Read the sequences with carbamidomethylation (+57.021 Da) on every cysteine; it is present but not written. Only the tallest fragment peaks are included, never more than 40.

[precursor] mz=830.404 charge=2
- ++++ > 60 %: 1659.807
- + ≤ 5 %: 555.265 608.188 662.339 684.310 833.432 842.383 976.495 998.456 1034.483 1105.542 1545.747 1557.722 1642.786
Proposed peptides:
1) PLENTEGTGVTGASAQK, 90%
Modified residues: none; Calculated mass: 1658.8111 Da; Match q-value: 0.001; Neutral mass: 1658.793 Da
Annotation: 555.265 b5, 662.339 y7, 684.310 b6, 842.383 b8, 976.495 y11, 998.456 b10, 1105.542 y12, 1545.747 y16-NH3, 1659.807 prec

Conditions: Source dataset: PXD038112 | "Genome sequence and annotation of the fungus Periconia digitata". This sample is of Periconia digitata origin. Sample details: strain: Y3 (CNCM I-4278); material: mycelium. Proteins were cut into peptides with trypsin. Mass spectrometer: timsTOF Pro.